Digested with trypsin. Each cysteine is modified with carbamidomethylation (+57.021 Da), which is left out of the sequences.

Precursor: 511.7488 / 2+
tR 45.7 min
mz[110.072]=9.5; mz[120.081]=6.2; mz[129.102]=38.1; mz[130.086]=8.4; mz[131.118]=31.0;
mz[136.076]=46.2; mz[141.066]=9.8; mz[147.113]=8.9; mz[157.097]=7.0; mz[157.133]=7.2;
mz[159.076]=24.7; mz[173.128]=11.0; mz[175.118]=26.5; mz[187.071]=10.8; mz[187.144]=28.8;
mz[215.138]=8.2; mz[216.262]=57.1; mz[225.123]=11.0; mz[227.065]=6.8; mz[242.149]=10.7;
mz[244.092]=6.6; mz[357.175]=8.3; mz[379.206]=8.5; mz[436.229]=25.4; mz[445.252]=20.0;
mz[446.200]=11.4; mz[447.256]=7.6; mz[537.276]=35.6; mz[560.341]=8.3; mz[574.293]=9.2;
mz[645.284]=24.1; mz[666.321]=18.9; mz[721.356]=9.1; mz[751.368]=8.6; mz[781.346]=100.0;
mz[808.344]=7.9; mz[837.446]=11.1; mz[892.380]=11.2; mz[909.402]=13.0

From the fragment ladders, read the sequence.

With a charge of 2+, the precursor at m/z 511.7488 amounts to 1021.483 Da as a neutral molecule.

y ladder as read from the C-terminus, with water plus a proton (19.018) as the base:
y1 175.118: +156.100 = R
y3 379.206: +204.088 = a gap, perhaps F + G
y4 436.229: +57.023 = G
y5 537.276: +101.047 = T
y6 666.321: +129.045 = E
y7 781.346: +115.025 = D
y8 909.402: +128.056 = Q
From the last y ion up to MH+: 113.09 = L/I

For the b series, read from the N-terminus and start from a proton (1.007):
b2 242.149: +241.142 = a gap, perhaps L/I + Q
b3 357.175: +115.026 = D

Partial sequence: LQDETG<204.088>R. Leu and Ile weigh the same, so both are written L.

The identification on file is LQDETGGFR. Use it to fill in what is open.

The gap of 204.088 is GF, calculated 204.090.
Whole peptide: calculated 1021.483 Da, measured 1021.483.

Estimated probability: 0.99
Peak assignments: 781.346 y7+, 537.276 y5+, 175.118 y1+, 436.229 y4+, 159.076 internal-TG, 666.321 y6+, 909.402 y8+, 446.200 y8-H2O++, 892.380 y8-NH3+, 225.123 b2-NH3+, 242.149 b2+, 141.066 internal-TG-H2O, 379.206 y3+, 357.175 b3+, 244.092 internal-QD, 120.081 immonium F